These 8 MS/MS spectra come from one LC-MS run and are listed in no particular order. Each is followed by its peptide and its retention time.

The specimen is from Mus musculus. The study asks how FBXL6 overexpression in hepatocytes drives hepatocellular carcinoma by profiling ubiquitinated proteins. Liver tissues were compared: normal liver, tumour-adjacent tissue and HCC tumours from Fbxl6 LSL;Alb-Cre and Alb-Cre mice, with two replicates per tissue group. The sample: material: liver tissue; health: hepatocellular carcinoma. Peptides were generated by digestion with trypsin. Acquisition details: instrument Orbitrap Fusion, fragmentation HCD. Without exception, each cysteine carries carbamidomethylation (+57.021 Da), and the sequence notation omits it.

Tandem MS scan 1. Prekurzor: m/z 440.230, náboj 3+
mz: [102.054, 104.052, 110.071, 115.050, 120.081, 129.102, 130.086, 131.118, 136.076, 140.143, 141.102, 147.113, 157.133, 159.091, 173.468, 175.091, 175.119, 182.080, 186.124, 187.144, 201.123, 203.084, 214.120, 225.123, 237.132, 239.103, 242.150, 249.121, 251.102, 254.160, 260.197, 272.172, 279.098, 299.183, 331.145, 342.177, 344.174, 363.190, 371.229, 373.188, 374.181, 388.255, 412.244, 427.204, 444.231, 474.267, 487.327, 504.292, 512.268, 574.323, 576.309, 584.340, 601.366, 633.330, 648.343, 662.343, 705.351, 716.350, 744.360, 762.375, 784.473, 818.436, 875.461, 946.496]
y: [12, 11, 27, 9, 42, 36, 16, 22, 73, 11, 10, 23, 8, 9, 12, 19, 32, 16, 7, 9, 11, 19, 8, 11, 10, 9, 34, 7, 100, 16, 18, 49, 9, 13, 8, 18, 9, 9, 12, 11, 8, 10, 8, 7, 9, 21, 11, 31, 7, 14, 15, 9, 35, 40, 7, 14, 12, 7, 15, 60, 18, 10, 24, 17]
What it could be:
1) LQMAIEESK(gg)R (very high)
Fragment ions:
175.119 → y1
504.292 → y3
633.330 → y4
762.375 → y5
875.461 → y6
946.496 → y7
242.150 → b2
373.188 → b3
444.231 → b4
744.360 → y5-H2O
225.123 → b2-NH3
427.204 → b4-NH3
331.145 → int(QMA)
102.054 → immonium E
104.052 → immonium M
Elution time: 10.7 minutes

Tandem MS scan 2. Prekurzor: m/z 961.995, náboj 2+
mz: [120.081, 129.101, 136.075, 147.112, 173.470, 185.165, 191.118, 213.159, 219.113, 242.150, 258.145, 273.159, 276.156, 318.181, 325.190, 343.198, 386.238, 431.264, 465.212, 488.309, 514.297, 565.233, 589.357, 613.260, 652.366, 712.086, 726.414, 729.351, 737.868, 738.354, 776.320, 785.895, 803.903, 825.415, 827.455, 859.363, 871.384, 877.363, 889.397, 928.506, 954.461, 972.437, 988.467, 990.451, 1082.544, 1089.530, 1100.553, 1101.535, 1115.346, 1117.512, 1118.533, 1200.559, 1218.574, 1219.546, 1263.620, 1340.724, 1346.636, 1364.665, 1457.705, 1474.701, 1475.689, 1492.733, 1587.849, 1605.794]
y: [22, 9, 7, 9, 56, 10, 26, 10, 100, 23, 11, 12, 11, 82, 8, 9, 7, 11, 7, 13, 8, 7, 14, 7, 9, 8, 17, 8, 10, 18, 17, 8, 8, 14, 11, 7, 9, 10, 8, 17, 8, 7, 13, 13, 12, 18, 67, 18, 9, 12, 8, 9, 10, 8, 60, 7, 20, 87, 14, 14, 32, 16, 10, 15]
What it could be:
1) FAVLQTYGDTTHTLVEK (very high)
Fragment ions:
147.112 → y1
276.156 → y2
488.309 → y4
589.357 → y5
726.414 → y6
827.455 → y7
928.506 → y8
1100.553 → y10
1263.620 → y11
1364.665 → y12
1492.733 → y13
1605.794 → y14
219.113 → b2
318.181 → b3
431.264 → b4
129.101 → y1-H2O
258.145 → y2-H2O
1082.544 → y10-H2O
1346.636 → y12-H2O
1474.701 → y13-H2O
1475.689 → y13-NH3
737.868 → y13-H2O 2+
738.354 → y13-NH3 2+
191.118 → a2
185.165 → int(VL-CO)
213.159 → int(VL)
242.150 → int(LQ)
343.198 → int(LQT)
120.081 → immonium F
136.075 → immonium Y
Elution time: 26.4 minutes

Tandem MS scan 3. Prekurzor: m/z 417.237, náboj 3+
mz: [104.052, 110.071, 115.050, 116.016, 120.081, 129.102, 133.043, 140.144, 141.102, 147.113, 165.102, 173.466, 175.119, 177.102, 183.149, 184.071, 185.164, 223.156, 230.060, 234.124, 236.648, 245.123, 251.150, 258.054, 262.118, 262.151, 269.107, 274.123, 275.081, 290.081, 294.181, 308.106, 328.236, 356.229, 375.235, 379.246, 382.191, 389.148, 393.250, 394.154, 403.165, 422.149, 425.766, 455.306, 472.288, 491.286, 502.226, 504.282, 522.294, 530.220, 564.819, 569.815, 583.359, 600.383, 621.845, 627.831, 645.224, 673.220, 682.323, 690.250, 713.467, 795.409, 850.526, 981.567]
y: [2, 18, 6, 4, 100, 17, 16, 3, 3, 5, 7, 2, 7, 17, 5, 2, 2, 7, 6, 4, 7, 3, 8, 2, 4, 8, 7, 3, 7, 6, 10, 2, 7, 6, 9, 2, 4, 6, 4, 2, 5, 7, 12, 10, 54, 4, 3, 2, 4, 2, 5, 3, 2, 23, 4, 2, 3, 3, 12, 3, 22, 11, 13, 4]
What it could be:
1) NKLVLCEVFK (very high)
Fragment ions:
147.113 → y1
294.181 → y2
393.250 → y3
522.294 → y4
682.323 → y5
795.409 → y6
504.282 → y8 2+
356.229 → b3
129.102 → y1-H2O
328.236 → a3
389.148 → int(CEV)
403.165 → int(LCE)
120.081 → immonium F
133.043 → immonium C(cam)
Likely also present: GGFCNFMHLKPISR/4 at m/z 416.71, with b2 115.050, y1 175.119, b3 262.118, y2 262.151, y3 375.235, b4 422.149, y4 472.288, y5 600.383, y6 713.467, y7 850.526, y8 981.567
Elution time: 26.8 minutes

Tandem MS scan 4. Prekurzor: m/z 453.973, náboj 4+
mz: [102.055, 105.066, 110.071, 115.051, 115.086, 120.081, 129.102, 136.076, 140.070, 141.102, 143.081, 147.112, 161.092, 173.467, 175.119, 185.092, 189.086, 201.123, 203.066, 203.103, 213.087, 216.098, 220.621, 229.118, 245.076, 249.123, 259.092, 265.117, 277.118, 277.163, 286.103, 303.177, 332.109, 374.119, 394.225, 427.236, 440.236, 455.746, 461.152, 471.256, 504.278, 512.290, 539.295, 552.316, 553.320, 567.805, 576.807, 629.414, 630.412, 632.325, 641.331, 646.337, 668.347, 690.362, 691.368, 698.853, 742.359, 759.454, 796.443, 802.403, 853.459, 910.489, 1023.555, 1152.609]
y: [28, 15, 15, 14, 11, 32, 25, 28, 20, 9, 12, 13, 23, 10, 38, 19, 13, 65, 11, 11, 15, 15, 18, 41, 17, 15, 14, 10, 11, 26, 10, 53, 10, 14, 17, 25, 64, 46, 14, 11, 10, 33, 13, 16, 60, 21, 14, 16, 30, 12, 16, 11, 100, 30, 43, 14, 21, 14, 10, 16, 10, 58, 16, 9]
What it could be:
1) VETSDEEIK(gg)DLHQR (very high)
Fragment ions:
175.119 → y1
303.177 → y2
440.236 → y3
220.621 → y3 2+
553.320 → y4
277.163 → y4 2+
668.347 → y5
910.489 → y6
455.746 → y6 2+
512.290 → y7 2+
1152.609 → y8
576.807 → y8 2+
641.331 → y9 2+
742.359 → y11 2+
229.118 → b2
567.805 → y8-H2O 2+
632.325 → y9-H2O 2+
201.123 → a2
161.092 → int(TS-CO)
189.086 → int(TS)
203.066 → int(SD)
245.076 → int(DE)
259.092 → int(EE)
332.109 → int(SDE)
374.119 → int(DEE)
461.152 → int(SDEE)
471.256 → int(IK(gg)D)
102.055 → immonium E
110.071 → immonium H
Elution time: 9.3 minutes

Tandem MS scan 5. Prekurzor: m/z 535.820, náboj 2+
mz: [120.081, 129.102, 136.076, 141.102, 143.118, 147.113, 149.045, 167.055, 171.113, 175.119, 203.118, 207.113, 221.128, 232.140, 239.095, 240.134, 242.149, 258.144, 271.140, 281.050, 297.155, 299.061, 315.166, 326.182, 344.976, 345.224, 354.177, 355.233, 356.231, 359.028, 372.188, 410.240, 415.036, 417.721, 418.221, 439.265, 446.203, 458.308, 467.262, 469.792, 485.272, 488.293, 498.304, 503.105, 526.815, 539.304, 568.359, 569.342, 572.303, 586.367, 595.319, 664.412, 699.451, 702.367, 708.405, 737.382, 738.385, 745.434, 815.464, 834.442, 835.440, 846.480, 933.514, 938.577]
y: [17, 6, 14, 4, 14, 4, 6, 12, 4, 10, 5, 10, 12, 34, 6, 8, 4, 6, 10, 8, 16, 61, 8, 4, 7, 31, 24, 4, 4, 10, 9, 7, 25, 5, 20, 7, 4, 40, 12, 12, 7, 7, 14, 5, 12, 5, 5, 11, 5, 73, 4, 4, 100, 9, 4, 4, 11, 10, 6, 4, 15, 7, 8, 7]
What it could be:
1) EK(gg)IQLLGR (very high)
Fragment ions:
175.119 → y1
232.140 → y2
345.224 → y3
458.308 → y4
586.367 → y5
699.451 → y6
372.188 → b2
485.272 → b3
569.342 → y5-NH3
354.177 → b2-H2O
467.262 → b3-H2O
595.319 → b4-H2O
708.405 → b5-H2O
526.815 → precursor-H2O 2+
143.118 → int(LG-CO)
171.113 → int(LG)
242.149 → int(IQ)
355.233 → int(IQL)
356.231 → int(K(gg)I)
Elution time: 13.4 minutes

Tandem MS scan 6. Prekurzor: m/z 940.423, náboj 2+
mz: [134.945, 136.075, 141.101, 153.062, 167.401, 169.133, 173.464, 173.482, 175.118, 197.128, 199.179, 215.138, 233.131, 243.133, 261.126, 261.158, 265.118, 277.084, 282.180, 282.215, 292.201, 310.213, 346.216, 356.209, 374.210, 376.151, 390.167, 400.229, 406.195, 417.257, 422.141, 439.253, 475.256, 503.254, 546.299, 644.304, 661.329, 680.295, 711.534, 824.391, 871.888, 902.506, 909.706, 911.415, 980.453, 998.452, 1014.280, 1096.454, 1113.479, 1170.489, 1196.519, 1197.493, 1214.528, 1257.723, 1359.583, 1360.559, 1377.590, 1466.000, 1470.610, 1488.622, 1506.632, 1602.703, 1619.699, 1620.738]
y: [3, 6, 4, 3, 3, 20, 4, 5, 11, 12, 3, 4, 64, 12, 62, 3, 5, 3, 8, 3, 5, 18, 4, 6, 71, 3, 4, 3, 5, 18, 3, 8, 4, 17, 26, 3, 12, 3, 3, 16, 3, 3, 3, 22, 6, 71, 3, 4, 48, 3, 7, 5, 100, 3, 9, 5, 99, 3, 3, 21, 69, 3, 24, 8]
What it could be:
1) M(ox)LLEYTDSSYDEK(gg)R (very high)
Fragment ions:
175.118 → y1
417.257 → y2
546.299 → y3
661.329 → y4
824.391 → y5
911.415 → y6
998.452 → y7
1113.479 → y8
1214.528 → y9
1377.590 → y10
1506.632 → y11
261.126 → b2
374.210 → b3
503.254 → b4
400.229 → y2-NH3
644.304 → y4-NH3
1096.454 → y8-NH3
1196.519 → y9-H2O
1197.493 → y9-NH3
1359.583 → y10-H2O
1360.559 → y10-NH3
680.295 → y10-H2O 2+
1488.622 → y11-H2O
1602.703 → y12-NH3
197.128 → b2-CH4SO
310.213 → b3-CH4SO
439.253 → b4-CH4SO
233.131 → a2
346.216 → a3
475.256 → a4
215.138 → int(LE-CO)
243.133 → int(LE)
265.118 → int(YT)
406.195 → int(LEY)
136.075 → immonium Y
Elution time: 15.3 minutes

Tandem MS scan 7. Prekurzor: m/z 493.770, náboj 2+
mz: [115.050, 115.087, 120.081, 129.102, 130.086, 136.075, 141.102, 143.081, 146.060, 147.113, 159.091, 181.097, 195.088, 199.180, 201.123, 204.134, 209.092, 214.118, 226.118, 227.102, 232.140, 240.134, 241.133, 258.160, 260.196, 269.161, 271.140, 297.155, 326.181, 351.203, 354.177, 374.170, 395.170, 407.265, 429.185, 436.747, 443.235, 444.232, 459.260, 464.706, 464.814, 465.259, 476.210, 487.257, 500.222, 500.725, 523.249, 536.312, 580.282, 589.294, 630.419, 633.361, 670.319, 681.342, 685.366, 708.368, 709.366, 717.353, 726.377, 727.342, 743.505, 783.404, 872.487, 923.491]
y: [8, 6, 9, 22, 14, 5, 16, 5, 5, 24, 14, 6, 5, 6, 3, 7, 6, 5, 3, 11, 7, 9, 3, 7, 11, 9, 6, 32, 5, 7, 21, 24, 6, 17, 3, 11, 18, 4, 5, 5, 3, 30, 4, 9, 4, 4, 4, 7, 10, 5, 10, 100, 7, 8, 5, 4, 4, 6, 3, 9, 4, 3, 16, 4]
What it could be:
1) (pyro)-QK(gg)PEFLK (very high)
Fragment ions:
147.113 → y1
260.196 → y2
407.265 → y3
536.312 → y4
633.361 → y5
354.177 → b2
727.342 → b5
129.102 → y1-H2O
130.086 → y1-NH3
326.181 → a2
374.170 → int(PEF)
487.257 → int(PEFL)
120.081 → immonium F
Elution time: 16.0 minutes

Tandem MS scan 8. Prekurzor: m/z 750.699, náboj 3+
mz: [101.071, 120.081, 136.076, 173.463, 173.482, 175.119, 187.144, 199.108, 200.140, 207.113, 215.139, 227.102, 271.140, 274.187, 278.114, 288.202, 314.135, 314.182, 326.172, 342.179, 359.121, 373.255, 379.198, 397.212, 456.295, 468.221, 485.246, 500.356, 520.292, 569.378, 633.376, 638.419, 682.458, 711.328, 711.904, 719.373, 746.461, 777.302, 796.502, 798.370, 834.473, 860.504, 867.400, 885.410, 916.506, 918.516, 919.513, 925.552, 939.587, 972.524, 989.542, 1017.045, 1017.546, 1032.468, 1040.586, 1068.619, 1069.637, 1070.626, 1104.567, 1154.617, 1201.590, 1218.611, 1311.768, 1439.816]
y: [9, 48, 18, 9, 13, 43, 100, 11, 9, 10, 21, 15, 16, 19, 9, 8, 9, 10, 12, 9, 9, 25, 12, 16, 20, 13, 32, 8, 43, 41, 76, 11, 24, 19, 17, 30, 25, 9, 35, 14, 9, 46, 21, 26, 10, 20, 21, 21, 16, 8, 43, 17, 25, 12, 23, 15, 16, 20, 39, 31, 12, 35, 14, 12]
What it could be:
1) AK(gg)GNPESSFNDENLLM(ox)VVR (very high)
Fragment ions:
175.119 → y1
274.187 → y2
373.255 → y3
520.292 → y4
633.376 → y5
746.461 → y6
860.504 → y7
989.542 → y8
1104.567 → y9
1218.611 → y10
314.182 → b2
485.246 → b4
711.328 → b6
798.370 → b7
885.410 → b8
1032.468 → b9
456.295 → y4-CH4SO
569.378 → y5-CH4SO
682.458 → y6-CH4SO
796.502 → y7-CH4SO
972.524 → y8-NH3
1154.617 → y10-CH4SO
1201.590 → y10-NH3
468.221 → b4-NH3
867.400 → b8-H2O
199.108 → int(PE-CO)
227.102 → int(PE)
314.135 → int(PES)
359.121 → int(NDE)
120.081 → immonium F
Elution time: 30.0 minutes